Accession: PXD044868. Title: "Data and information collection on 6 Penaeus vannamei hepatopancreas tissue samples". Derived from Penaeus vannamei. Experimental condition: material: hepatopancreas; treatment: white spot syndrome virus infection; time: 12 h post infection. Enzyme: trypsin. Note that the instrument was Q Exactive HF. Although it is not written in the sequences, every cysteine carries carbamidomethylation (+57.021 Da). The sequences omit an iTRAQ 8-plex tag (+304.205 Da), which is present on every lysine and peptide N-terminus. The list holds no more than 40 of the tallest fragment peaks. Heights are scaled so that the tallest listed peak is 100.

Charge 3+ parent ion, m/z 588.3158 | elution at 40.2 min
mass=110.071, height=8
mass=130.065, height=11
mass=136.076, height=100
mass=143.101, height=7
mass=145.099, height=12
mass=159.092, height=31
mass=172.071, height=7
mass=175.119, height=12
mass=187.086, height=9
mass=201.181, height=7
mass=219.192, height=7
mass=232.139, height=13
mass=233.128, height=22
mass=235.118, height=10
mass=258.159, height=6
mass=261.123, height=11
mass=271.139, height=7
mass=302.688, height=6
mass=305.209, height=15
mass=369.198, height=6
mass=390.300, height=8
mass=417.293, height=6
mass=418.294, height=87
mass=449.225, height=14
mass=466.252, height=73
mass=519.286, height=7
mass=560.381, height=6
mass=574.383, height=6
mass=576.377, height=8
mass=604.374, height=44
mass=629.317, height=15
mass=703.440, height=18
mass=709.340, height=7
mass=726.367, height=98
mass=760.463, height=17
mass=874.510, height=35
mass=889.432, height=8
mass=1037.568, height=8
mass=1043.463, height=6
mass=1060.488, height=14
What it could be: {"IWVGNYPYPHGR": "99%"}
Modified residues: only the fixed ones
Mass error: -0.1 ppm
Explained intensity: 89%
Cleavages seen: 11 of 11
Measured neutral mass: 1761.926 Da
Stretches of unproven order: none
Assigned peaks:
ion	m/z
immonium Y	136.076
y_6	726.367
b_1	418.294
y_4	466.252
b_2	604.374
b_5	874.510
immonium W	159.092
YP-CO internal	233.128
b_3	703.440
b_4	760.463
y_5	629.317
intact tag	305.209
y_9	1060.488
y_4-NH3	449.225
y_2	232.139
y_1	175.119
YP internal	261.123
PH internal	235.118
a_2	576.377
a_1	390.300
b_6	1037.568
y_7	889.432
immonium H	110.071
GN internal	172.071
VGN internal	271.139
y_6-NH3	709.340
y_9-NH3	1043.463
y_3	369.198